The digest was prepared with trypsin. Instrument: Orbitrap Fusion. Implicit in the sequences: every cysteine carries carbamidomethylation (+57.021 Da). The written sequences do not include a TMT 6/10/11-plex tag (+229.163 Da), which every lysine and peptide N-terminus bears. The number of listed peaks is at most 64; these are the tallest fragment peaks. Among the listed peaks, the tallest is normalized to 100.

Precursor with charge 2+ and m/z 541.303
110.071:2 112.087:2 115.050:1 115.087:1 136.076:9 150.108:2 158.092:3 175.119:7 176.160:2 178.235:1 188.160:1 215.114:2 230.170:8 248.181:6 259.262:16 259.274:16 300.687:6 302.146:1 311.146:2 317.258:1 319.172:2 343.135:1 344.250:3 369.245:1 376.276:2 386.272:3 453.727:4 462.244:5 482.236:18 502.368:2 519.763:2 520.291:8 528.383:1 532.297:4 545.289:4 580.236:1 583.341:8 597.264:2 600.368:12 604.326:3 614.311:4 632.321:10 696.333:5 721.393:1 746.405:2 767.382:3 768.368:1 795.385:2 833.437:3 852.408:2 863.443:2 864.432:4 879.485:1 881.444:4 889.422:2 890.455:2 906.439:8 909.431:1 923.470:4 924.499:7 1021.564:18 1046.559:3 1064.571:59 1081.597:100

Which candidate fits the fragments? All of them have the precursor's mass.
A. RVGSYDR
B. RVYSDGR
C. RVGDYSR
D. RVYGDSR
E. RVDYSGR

Result: E, RVDYSGR.

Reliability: firm
Ion assignments:
m/z 175.119: y1
m/z 319.172: y3
m/z 482.236: y4
m/z 597.264: y5
m/z 696.333: y6
m/z 386.272: b1
m/z 600.368: b3
m/z 158.092: y1-NH3
m/z 215.114: y2-NH3
m/z 302.146: y3-NH3
m/z 580.236: y5-NH3
m/z 583.341: b3-NH3
m/z 746.405: b4-NH3
m/z 833.437: b5-NH3
m/z 890.455: b6-NH3
m/z 532.297: prec-H2O++
m/z 1081.597: prec
m/z 112.087: Imm-R-NH3
m/z 136.076: Imm-Y
m/z 230.170: intact tag